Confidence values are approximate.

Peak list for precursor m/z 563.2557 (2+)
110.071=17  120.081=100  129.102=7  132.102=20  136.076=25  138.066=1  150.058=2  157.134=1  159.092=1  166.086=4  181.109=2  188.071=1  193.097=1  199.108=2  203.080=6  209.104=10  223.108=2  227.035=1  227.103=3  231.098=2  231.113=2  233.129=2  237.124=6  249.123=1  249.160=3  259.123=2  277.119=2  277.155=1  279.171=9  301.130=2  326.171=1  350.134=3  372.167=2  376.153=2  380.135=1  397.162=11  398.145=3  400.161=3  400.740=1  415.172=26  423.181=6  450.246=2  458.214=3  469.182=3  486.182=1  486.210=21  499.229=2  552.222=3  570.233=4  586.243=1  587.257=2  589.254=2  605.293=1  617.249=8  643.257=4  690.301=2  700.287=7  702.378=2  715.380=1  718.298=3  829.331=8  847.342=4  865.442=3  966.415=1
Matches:
1. NYHAMTEFL (prob. 99%)
Modified residues: none; Monoisotopic mass: 1124.4961 Da; Share of listed intensity explained: 75%; Bonds covered: 6 of 8; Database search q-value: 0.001; Protein: Phospholipase D2 (PLD2, O14939); Protein positions: 181-189; Precursor neutral mass: 1124.497 Da; Order taken from the database: N1-H3
Fragment matches:
  110.071 immonium H
  120.081 immonium F
  132.102 y1
  136.076 immonium Y
  181.109 HA-28 internal
  209.104 HA internal
  231.098 TE internal
  249.123 EF-28 internal
  277.119 EF internal
  279.171 y2
  301.130 YH internal
  372.167 YHA internal
  397.162 b3-18
  398.145 b3-17
  415.172 b3
  458.214 a4
  469.182 b4-17
  486.210 b4
  589.254 a5
  617.249 b5
  690.301 a6
  700.287 b6-18
  718.298 b6
  829.331 b7-18
  847.342 b7

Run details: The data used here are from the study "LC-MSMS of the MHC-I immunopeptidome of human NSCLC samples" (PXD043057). Derived from Homo sapiens. Sample details: material: lung tumor tissue; clinical group: non-small cell lung carcinoma; extract: MHC class I immunoprecipitation (W6/32), eluted peptides. Sample preparation did not include digestion with a protease. Instrument: orbitrap.